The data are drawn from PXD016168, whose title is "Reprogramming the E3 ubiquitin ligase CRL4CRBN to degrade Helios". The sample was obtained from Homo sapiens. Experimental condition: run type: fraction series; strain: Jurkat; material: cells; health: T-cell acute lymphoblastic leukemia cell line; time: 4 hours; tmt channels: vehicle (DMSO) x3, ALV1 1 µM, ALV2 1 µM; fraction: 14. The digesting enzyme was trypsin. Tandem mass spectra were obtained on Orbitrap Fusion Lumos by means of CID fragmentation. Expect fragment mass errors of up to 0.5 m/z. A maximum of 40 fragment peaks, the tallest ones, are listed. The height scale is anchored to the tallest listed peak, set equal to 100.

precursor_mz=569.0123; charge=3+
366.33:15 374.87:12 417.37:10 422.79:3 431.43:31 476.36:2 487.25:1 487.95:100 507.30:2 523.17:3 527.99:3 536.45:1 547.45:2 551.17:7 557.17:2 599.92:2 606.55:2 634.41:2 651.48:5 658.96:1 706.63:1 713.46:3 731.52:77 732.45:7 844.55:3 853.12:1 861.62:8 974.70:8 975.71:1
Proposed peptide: (+229.16)-LPPGGPLLPSASLTR (highly likely)
Matched intensity: 87%; Backbone bonds with an ion: 5 of 14; Protein match: CREB-regulated transcription coactivator 1 (CRTC1, Q6UUV9); Protein positions: 392-406; Precursor neutral mass: 1704.015 Da
Fragment annotation: 487.95: b8^2, 731.52: y7, 431.43: b7^2, 366.33: y7^2, 374.87: b6^2, 861.62: b7, 974.70: b8, 732.45: y7 M+1, 651.48: b5, 844.55: y8, 713.46: y7-H2O, 606.55: b11-H2O^2, 476.36: y4, 975.71: b8 M+1